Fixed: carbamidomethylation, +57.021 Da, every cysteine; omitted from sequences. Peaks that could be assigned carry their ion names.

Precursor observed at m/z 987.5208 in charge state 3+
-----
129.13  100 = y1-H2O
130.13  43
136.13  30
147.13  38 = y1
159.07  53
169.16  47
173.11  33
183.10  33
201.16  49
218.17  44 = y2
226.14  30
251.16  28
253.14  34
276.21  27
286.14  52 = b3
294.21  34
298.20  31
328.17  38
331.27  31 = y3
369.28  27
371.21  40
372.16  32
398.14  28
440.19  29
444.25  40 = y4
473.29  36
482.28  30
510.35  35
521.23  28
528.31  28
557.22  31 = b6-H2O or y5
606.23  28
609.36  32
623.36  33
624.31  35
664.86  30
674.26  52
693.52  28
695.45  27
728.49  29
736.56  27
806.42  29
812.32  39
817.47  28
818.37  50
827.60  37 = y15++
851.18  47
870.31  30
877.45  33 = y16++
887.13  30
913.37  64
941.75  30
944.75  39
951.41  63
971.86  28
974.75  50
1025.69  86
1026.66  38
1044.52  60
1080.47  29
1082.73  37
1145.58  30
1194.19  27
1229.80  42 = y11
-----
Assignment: MGPAFAAGCTMIVKPAQETPLTMLLLAK
Estimated confidence: 90%
PTMs: only the fixed ones
Chemical formula: C132H222N32O36S4
Explained intensity: 19%
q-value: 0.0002
Species: Mycolicibacterium smegmatis
Precursor neutral mass: 2959.541 Da
Order not shown by the fragments: M1-P3, A4-I12, K14-Q17, E18-L24

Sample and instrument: The biological source of the sample is Mycolicibacterium smegmatis. Recorded for this sample: material: whole cells; medium: Middlebrook 7H9; time: mid-exponential phase (OD600 0.8); genotype: nagA deletion mutant. Digestion of the proteins employed trypsin. MS/MS acquired on Orbitrap Fusion. The fragment scans are low resolution (about ±0.5 m/z).